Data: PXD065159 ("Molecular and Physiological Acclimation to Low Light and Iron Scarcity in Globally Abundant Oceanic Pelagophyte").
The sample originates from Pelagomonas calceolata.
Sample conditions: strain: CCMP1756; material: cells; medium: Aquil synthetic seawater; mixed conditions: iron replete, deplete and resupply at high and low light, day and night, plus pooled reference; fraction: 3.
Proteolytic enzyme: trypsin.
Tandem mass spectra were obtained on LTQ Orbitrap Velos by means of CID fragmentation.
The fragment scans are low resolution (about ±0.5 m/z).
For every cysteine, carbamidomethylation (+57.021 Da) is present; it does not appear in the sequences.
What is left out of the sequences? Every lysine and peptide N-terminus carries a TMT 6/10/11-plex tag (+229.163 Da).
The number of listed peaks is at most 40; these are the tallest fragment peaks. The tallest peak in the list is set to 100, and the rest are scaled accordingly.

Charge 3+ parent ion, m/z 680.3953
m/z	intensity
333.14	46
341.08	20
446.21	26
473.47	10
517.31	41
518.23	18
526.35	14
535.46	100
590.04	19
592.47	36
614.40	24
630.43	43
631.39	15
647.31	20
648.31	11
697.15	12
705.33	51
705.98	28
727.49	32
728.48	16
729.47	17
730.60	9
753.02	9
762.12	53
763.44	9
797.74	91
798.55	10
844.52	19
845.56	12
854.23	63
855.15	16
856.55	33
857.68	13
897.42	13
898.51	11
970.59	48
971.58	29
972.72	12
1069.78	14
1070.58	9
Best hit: VLTAIENPQDVIAISAR 0.99
Modified residues: only the fixed ones | Calculated mass: 2038.1625 Da | Mass error: +0.7 ppm | Bonds covered: 11 of 16 | Source protein: Small ribosomal subunit protein uS2 (PECAL_6P00210, A0A8J2SYU6) | Location: 135-151 | Taxon: Pelagomonas calceolata | Observed mass: 2038.164 Da
Peaks accounted for:
333.14,y3
446.21,y4
517.31,y5
630.43,y6
729.47,y7
844.52,y8
535.46,y10 2+
592.47,y11 2+
614.40,b4
727.49,b5
856.55,b6
970.59,b7
705.33,b11 2+
762.12,b12 2+
797.74,b13 2+
854.23,b14 2+
897.42,b15 2+
753.02,b12-H2O 2+
518.23,y5 M+1
631.39,y6 M+1
728.48,b5 M+1
730.60,y7 M+1
845.56,y8 M+1
857.68,b6 M+1
971.58,b7 M+1